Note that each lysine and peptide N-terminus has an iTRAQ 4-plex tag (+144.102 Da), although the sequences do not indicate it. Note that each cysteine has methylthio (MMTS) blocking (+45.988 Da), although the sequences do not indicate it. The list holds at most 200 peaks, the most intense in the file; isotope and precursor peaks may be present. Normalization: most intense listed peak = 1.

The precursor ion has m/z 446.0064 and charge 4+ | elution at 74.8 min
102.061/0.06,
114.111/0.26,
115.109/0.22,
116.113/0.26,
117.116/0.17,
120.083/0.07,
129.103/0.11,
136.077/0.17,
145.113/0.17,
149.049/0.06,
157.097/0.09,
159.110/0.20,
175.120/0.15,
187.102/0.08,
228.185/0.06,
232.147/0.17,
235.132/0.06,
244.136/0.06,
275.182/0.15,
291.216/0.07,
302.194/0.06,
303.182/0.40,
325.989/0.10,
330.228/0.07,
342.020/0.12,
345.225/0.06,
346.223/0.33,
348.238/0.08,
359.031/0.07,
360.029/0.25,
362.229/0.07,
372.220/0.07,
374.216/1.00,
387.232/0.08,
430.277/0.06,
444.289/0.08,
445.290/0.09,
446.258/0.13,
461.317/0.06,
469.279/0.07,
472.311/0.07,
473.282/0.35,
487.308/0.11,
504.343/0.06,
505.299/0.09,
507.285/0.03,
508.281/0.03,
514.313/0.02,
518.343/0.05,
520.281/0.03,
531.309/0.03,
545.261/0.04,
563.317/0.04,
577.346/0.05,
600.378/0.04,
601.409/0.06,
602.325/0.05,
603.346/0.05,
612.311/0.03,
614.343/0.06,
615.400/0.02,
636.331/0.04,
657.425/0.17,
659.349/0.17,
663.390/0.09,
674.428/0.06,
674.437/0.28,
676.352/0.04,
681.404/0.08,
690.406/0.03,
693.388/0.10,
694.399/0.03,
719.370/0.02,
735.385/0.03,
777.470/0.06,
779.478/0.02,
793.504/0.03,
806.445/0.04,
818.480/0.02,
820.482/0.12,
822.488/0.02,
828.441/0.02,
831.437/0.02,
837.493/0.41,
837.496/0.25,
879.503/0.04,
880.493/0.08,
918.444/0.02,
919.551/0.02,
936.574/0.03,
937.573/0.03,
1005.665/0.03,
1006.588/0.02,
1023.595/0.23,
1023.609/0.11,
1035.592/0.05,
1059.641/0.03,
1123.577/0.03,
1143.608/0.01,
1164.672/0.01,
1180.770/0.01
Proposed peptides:
1) SAAVEGVSVYGLGKR, very high, 99%
Modifications: only the fixed ones | Elemental formula: C73[13C]6H133N21[15N]2O23 | Monoisotopic mass: 1780.0087 Da | Cleavages seen: 11 of 14 | Order not shown by the fragments: S1-A2, G11-L12, G13-K14
Ion assignments: y1 = 175.120; y3 = 504.343; y5 = 674.437; y6 = 837.496; y7 = 936.574; y8 = 1023.609; b2 = 303.182; b3 = 374.216; b4 = 473.282; b5 = 602.325; b6 = 659.349; y3-NH3 = 487.308; y5-NH3 = 657.425; y6-NH3 = 820.482; y7-NH3 = 919.551; y8-NH3 = 1006.588; a2 = 275.182; a3 = 346.223; a4 = 445.290; internal GV-CO = 129.103; internal GV = 157.097; internal GK = 330.228; Imm-Y = 136.077; reporter = 114.111; reporter = 115.109; reporter = 116.113; reporter = 117.116

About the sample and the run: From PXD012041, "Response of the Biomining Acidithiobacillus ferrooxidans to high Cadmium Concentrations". Species: Acidithiobacillus ferrooxidans ATCC 53993. Proteins were digested with trypsin. Data were collected on TripleTOF 5600.